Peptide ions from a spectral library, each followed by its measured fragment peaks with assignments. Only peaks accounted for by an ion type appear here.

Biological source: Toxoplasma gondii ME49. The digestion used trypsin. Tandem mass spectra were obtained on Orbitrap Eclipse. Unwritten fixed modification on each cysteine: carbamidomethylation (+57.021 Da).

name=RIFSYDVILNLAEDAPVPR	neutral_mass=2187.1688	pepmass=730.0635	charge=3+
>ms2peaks
120.08, 27 "F immonium"
175.12, 13 "y1"
200.14, 13 "LN-CO internal"
228.13, 25 "LN internal"
255.14, 10 "y2-NH3"
272.17, 32 "y2"
341.22, 12 "ILN internal"
441.23, 11 "b7++"
468.29, 43 "y4"
497.77, 13 "b8++"
539.33, 78 "y5"
554.31, 10 "b9++"
654.36, 33 "y6"
667.88, 17 "b11++"
782.39, 62 "b6"
783.40, 64 "y7"
854.44, 84 "y8"
881.45, 100 "b7"
966.55, 14 "a8"
967.53, 23 "y9"
994.54, 86 "b8"
1079.63, 10 "a9"
1081.57, 35 "y10"
1107.62, 16 "b9"
1108.62, 20 "b9 iso1"
1194.65, 14 "y11"
1221.67, 32 "b10"
END
Confidence: 99%

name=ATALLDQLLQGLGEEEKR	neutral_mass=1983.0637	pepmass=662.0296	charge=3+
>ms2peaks
145.10, 32 "a2"
155.08, 46 "b2-H2O"
173.09, 26 "b2"
175.12, 23 "y1"
226.12, 76 "b3-H2O"
357.18, 39 "LDQ internal"
470.26, 23 "LLDQ internal"
700.38, 23 "y12++"
747.37, 46 "y6"
757.90, 45 "y13++"
758.40, 50 "y13++ iso1"
814.44, 36 "y14++"
814.94, 68 "y14++ iso1"
870.98, 25 "y15++"
906.50, 23 "y16++"
907.00, 36 "y16++ iso1"
917.47, 100 "y8"
1028.51, 17 "y9-NH3"
1045.53, 73 "y9"
1158.61, 48 "y10"
1271.70, 27 "y11"
END
Confidence: 99%

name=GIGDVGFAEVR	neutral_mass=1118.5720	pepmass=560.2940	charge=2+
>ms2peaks
86.10, 11 "L/I immonium"
120.08, 9 "F immonium"
143.12, 69 "a2"
171.11, 21 "b2"
175.12, 9 "y1"
228.13, 6 "b3"
257.16, 3 "y2-NH3"
272.12, 3 "GDV internal"
274.19, 16 "y2"
286.14, 3 "IGD internal"
325.15, 3 "b4-H2O"
329.15, 7 "GDVG internal"
343.16, 10 "b4"
403.23, 4 "y3"
414.24, 8 "a5"
442.23, 4 "b5"
474.27, 13 "y4"
551.29, 13 "parent-H2O++"
621.34, 17 "y5"
678.36, 100 "y6"
777.43, 46 "y7"
892.45, 16 "y8"
931.47, 3 "y9-H2O"
949.47, 99 "y9"
END
Confidence: 99%

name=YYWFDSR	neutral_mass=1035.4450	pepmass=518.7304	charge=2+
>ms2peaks
120.08, 8 "F immonium"
136.08, 100 "Y immonium"
159.09, 18 "W immonium"
175.12, 11 "y1"
262.15, 42 "y2"
299.14, 42 "a2"
327.13, 3 "b2"
377.18, 5 "y3"
524.25, 18 "y4"
710.33, 74 "y5"
873.39, 17 "y6"
END
Confidence: 99%